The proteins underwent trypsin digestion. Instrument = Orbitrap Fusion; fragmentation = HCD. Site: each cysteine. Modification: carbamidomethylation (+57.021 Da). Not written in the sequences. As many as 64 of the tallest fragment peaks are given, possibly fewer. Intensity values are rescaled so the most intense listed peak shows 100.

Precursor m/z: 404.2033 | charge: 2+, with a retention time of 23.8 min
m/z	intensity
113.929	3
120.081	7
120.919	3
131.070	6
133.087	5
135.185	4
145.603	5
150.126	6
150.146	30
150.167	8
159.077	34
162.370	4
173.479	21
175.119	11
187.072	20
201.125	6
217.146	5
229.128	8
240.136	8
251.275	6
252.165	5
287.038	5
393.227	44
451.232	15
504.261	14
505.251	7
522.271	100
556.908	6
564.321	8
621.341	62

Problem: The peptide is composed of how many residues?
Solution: Number of residues: 7.

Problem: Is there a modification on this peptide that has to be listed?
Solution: None to report.

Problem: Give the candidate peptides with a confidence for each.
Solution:
#1 DAVEFAR - strong, 95%

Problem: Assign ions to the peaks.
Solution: y1+ 175.119; y3+ 393.227; y4+ 522.271; y5+ 621.341; b2+ 187.072; y2-NH3+ 229.128; y4-H2O+ 504.261; y4-NH3+ 505.251; a2+ 159.077; Imm-F 120.081

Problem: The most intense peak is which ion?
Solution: You are looking at y4+ at m/z 522.271, which corresponds to the last 4 residues (EFAR), charge 1+.

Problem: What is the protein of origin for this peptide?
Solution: Dihydroorotate dehydrogenase (quinone), mitochondrial (ura3, B6JXQ5), residues 391 to 397.

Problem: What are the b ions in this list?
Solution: b2.

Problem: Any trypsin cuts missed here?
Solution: Count: 0.